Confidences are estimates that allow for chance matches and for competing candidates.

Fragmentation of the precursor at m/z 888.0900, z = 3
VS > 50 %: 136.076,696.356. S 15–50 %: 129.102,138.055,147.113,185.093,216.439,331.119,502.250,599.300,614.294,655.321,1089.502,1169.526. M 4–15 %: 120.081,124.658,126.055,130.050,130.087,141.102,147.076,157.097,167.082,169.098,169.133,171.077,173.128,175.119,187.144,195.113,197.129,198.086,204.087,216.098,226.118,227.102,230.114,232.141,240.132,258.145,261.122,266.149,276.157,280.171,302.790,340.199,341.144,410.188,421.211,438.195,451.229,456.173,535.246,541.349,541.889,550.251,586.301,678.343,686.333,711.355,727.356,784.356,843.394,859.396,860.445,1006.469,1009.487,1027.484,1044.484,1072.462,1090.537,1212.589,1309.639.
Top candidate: SPPPPPPQDGGYYPPAGQYPPPEEK
Confidence in the match: high
PTMs: none | Molecular formula: C124H172N28O38 | Precursor mass error: +3.5 ppm | Explained intensity: 58% | Backbone bonds with an ion: 9 of 24 | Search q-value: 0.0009 | Cleavage: one end was not made by the enzyme
What each peak is: 129.102 (y1-H2O), 130.087 (y1-NH3), 136.076 (imm Y), 141.102 (PA-CO internal), 147.113 (y1), 157.097 (a2), 167.082 (b2-H2O), 169.098 (PA internal), 185.093 (b2), 195.113 (PP internal), 226.118 (PQ internal), 227.102 (PE internal), 258.145 (y2-H2O), 261.122 (YP internal), 266.149 (PPA internal), 276.157 (y2), 341.144 (PQD internal), 421.211 (y7-H2O^2), 438.195 (PPQD internal), 451.229 (PPAGQ internal), 502.250 (y4), 550.251 (PPPEE internal), 599.300 (y5), 614.294 (PPAGQY internal), 655.321 (y12^2), 678.343 (y6-H2O), 696.356 (y6), 1009.487 (b11-H2O), 1027.484 (b11), 1212.589 (y11), 1309.639 (y12)

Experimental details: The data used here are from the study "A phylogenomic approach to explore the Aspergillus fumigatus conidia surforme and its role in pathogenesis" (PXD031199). Digestion of the proteins employed trypsin. Instrument = Q Exactive HF.